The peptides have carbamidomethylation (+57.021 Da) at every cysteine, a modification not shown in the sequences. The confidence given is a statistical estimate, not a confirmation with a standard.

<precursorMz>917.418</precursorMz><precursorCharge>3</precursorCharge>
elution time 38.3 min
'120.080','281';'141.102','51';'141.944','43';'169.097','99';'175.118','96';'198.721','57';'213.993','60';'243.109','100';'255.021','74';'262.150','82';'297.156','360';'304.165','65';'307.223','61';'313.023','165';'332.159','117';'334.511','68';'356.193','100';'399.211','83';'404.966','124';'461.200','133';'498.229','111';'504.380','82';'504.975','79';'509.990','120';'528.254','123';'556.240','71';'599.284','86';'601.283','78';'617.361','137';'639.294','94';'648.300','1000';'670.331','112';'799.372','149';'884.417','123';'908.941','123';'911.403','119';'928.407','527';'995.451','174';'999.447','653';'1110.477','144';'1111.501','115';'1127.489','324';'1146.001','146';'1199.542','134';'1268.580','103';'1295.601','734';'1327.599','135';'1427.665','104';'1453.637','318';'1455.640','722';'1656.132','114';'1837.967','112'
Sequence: [Acetyl]-AAFEPRPGEDSAGQPAQAEEAAEHSR
ID confidence: very high
Competing matches: none
Modified residues: acetylation on the N-terminus | Formula: C114H172N36O44 | Calculated monoisotopic mass: 2749.2328 Da | Backbone bonds with an ion: 15 of 25 | From protein: Tigger transposable element-derived protein 5 (TIGD5, Q53EQ6) | Protein positions: 483-508 | Protein's organism: Homo sapiens | Precursor neutral mass: 2749.232 Da
Annotated peaks:
ion	m/z
Imm-F	120.080
internal PA-CO	141.102
internal PA	169.097
y1	175.118
y2	262.150
internal QPA	297.156
a3	304.165
b3	332.159
y3	399.211
b4	461.200
y4	528.254
y5	599.284
y12-H2O++	639.294
y12++	648.300
y6	670.331
y7	799.372
precursor-H2O+++	911.403
y8	928.407
y9	999.447
y10-NH3	1110.477
y10	1127.489
b11	1199.542
y12	1295.601
b13	1327.599
b14	1455.640

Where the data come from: Sample organism: Homo sapiens. The proteins underwent trypsin digestion. The peptide ions were fragmented by HCD.